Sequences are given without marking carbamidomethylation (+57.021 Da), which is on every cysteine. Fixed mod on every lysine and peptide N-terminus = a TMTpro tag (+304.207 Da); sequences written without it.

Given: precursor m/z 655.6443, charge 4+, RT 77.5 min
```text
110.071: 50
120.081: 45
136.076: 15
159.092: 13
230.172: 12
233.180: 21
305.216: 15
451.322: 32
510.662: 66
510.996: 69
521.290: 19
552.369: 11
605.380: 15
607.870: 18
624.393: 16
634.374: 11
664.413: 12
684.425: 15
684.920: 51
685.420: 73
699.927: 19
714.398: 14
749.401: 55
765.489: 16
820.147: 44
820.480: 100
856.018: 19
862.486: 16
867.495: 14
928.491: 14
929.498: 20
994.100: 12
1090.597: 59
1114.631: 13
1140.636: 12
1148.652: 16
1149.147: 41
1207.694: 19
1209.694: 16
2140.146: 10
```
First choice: SEIDLLDIRTEFKK
Confidence: strong, 90%
Runners-up: n/a
Formula: C100[13C]21H202N22[15N]6O34; Taxon: Homo sapiens; Neutral mass: 2618.548 Da
Peak labels: 451.322 y1 | 765.489 y7^2+ | 510.662 y7^3+ | 624.393 y10^3+ | 521.290 b2 | 634.374 b3 | 749.401 b4 | 862.486 b5 | 1090.597 b7 | 120.081 imm(F) | 305.216 tag ion | 510.996 y7^3+ iso1

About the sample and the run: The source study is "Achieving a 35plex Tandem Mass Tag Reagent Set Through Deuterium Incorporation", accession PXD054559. Derived from Homo sapiens. The sample: material: cells. Protease for the digest: trypsin. Fragmentation by HCD.